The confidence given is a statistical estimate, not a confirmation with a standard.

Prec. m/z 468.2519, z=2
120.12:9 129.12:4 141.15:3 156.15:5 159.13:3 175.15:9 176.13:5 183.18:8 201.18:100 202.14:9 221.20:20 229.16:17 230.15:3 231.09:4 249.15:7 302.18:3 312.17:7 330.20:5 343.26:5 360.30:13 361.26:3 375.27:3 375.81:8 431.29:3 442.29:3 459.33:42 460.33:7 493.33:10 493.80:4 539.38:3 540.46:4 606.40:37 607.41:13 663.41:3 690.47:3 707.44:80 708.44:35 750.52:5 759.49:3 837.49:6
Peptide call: DITFVNAR, probability 99%
Molecular formula: C41H66N12O13 | Theoretical neutral mass: 934.4872 Da | Precursor mass error: +2.2 ppm | Matched intensity: 66% | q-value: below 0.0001 | Protein match: Uncharacterized protein (Nmar_0110, A9A149) | Residues: 62-69 | Species: Nitrosopumilus maritimus | Order not shown by the fragments: D1-I2, F4-V5, N6-A7
Matched peaks: 120.12: immonium F, 175.15: y1, 201.18: a2, 229.16: b2, 302.18: a3, 312.17: b3-H2O, 330.20: b3, 343.26: y3-NH3, 360.30: y3, 361.26: y3 M+1, 442.29: y4-NH3, 606.40: y5, 607.41: y5 M+1, 707.44: y6, 708.44: y6 M+1

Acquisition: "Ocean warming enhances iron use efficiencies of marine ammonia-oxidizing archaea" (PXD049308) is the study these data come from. Organism(s): Nitrosopumilus maritimus SCM1. Recorded for this sample: strain: SCM1; material: whole cells; medium: trace metal clean medium with 1 mM ammonia. The peptides come from proteins digested with trypsin. The data come from Orbitrap Fusion. MS2 resolution: low (0.5 m/z tolerance).